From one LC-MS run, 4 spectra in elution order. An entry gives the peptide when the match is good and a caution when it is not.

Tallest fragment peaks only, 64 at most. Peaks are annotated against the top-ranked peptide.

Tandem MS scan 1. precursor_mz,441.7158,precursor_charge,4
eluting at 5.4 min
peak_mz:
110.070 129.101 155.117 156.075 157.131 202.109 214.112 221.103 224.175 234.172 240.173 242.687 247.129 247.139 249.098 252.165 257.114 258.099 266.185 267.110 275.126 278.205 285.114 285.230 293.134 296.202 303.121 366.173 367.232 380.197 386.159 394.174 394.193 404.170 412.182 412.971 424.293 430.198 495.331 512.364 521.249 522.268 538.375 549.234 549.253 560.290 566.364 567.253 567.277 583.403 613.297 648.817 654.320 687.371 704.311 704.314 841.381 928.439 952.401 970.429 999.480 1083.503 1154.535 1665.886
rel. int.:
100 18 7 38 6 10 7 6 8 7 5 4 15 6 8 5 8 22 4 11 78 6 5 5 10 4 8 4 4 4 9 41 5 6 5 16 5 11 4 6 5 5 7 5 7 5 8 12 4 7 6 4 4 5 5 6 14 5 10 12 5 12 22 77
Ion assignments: no ion series assigned
Putative peptide: unassigned

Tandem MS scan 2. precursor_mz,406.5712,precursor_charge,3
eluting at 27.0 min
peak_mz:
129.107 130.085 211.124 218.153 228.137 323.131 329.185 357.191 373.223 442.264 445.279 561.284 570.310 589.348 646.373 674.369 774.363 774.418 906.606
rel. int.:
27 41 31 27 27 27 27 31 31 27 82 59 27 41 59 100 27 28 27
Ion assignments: y2 at 218.153 | y4 at 445.279 | b6 at 674.369 | y1-NH3 at 130.085 | internal ARE at 357.191
Putative peptide: LAREFGVNLAK (likely, 75%)

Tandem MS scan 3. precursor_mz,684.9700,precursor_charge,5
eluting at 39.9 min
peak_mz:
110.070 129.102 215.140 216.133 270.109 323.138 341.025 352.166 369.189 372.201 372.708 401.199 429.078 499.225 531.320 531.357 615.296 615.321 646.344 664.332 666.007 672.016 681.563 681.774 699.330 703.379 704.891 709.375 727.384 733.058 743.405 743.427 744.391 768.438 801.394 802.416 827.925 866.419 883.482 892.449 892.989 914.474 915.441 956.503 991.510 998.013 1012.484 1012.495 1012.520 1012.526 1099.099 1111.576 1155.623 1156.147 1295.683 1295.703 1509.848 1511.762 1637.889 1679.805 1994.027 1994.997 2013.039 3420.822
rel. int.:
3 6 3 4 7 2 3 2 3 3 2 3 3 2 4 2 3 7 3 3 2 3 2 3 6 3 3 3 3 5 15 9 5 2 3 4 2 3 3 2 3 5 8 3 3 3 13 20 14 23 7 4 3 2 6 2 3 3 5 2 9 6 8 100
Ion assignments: y4 at 531.320 | y5 at 646.344 | y6 at 743.405 | y6^2 at 372.201 | y8 at 915.441 | y9 at 1012.495 | y10 at 1111.576 | y12 at 1295.703 | y13^2 at 704.891 | y14 at 1509.848 | y16 at 1637.889 | y17^2 at 883.482 | y19 at 1994.027 | y20^3 at 703.379 | b2 at 216.133 | b6 at 664.332 | b7 at 801.394 | b7^2 at 401.199 | b8 at 914.474 | b18^2 at 956.503 | b19 at 2013.039 | b20^3 at 709.375 | b21^2 at 1099.099 | b21^3 at 733.058 | b22^2 at 1155.623 | y1-H2O at 129.102 | b19-H2O at 1994.997 | b19-H2O^2 at 998.013 | precursor-NH3^5 at 681.563 | precursor at 3420.822 | internal PGD at 270.109 | internal PDR at 369.189 | immonium H at 110.070
Putative peptide: SKSDVFHLGLTKNDLQGATLAIVPGDPDRVEK (near certain, 99%)
Elemental formula: C150H246N42O49
Monoisotopic mass: 3419.8049 Da
Precursor mass error: +2.6 ppm
Stretches of unproven order: S1-K2, S3-F6, G9-K12, D14-L15, G17-A18, G25-D26, R29-K32

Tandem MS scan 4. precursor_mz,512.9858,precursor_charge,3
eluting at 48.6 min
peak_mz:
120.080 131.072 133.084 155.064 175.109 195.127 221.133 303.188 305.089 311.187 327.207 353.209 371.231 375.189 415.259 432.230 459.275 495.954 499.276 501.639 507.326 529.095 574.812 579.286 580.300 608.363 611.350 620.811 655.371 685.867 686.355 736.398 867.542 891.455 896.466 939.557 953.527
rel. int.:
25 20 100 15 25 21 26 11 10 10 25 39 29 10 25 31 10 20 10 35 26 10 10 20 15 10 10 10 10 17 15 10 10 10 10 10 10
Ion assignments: no ion series assigned
Putative peptide: not identified

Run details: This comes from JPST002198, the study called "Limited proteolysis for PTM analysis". A mycobacterial DNA-binding protein with a long lysine-rich intrinsically disordered region was analysed for post-translational modifications by limited trypsin proteolysis. The native mycobacterial protein was compared with a recombinant version expressed in E. coli, which lacked the lysine methylation. Proteins were proteolysed with trypsin. Measured on TripleTOF 5600.